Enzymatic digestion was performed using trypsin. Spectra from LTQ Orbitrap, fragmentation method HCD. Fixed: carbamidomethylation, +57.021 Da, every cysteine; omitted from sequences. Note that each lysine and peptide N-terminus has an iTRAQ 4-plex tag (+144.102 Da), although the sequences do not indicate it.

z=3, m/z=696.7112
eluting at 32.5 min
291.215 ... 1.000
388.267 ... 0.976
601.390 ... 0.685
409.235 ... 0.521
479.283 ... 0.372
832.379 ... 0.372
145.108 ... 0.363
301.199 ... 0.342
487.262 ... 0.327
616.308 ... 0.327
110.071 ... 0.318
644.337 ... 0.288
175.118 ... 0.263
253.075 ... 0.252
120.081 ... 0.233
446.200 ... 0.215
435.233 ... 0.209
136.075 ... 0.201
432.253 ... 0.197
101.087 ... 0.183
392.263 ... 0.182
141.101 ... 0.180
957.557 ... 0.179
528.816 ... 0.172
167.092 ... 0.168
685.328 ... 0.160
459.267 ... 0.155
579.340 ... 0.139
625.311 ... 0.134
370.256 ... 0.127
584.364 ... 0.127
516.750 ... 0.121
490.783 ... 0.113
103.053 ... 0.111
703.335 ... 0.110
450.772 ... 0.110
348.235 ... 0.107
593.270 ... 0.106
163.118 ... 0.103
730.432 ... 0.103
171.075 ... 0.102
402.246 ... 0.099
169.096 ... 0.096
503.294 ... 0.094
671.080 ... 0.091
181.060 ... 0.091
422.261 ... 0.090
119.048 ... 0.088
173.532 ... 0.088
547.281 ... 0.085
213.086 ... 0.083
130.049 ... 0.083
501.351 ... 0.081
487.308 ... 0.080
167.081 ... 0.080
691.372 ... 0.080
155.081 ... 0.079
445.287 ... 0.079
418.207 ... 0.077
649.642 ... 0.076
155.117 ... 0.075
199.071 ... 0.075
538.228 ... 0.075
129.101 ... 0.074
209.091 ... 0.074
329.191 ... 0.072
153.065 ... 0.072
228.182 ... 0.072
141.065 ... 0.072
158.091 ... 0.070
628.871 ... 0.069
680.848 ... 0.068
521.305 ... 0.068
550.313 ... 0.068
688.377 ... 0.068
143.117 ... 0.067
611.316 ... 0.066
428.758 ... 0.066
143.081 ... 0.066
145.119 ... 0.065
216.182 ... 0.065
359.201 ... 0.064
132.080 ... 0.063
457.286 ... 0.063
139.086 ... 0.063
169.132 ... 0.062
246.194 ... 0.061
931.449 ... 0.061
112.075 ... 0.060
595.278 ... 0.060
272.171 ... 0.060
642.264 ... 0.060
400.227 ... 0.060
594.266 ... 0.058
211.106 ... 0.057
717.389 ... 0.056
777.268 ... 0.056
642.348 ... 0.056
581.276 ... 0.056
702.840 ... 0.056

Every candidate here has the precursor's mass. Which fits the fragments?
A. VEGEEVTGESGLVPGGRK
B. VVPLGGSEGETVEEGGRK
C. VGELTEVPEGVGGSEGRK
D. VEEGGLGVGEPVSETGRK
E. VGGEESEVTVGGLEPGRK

E, which is VGGEESEVTVGGLEPGRK. b and y ion matches: 1 for A, 1 for B, 2 for C, 2 for D and 16 for E.

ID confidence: 99%
Fragment ions: 291.215 y1, 601.390 y4, 479.283 y8²⁺, 832.379 b7, 145.108 intact tag, 301.199 b2, 487.262 b4, 616.308 b5, 957.557 y8, 528.816 y9²⁺, 685.328 b6-H2O, 459.267 a4, 579.340 y10²⁺, 584.364 y4-NH3, 703.335 b6, 450.772 y7²⁺, 730.432 y5, 422.261 y6²⁺, 487.308 y3-NH3, 628.871 y11²⁺, 216.182 a1, 931.449 b8